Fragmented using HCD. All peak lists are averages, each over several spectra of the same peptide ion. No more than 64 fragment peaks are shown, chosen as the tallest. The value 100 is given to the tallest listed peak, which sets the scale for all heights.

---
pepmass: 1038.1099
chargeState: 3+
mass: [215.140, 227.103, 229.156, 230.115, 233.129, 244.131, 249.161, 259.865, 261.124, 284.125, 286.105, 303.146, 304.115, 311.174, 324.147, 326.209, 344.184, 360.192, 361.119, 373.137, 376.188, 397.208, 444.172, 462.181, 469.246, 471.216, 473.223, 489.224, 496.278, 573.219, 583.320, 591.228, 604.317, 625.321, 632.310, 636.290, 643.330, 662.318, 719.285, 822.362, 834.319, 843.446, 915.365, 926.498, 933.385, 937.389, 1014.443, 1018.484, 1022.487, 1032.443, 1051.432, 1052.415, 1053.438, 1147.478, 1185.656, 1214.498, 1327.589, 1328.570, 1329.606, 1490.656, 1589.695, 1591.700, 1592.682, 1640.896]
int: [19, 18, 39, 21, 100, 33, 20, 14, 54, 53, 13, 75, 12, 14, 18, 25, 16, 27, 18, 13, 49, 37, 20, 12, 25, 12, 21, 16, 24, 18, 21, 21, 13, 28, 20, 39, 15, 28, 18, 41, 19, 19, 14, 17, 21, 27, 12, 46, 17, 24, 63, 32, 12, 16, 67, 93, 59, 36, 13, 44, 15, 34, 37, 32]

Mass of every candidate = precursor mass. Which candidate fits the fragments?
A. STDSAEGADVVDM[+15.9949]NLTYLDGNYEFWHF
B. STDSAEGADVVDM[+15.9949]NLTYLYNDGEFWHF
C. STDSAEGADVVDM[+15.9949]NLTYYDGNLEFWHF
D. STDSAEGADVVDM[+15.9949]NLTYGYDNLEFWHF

B fits best.

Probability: 99%
Assignments:
286.105: b3-H2O
303.146: y2
304.115: b3
373.137: b4-H2O
444.172: b5-H2O
462.181: b5
471.216: y3-H2O
489.224: y3
573.219: b6-H2O
591.228: b6
636.290: y4
719.285: b8
822.362: y6
834.319: b9
915.365: b10-H2O
933.385: b10
937.389: y7
1014.443: b11-H2O
1032.443: b11
1051.432: y8
1147.478: b12
1214.498: y9
1327.589: y10
1490.656: y11
1591.700: y12
1592.682: y12 iso1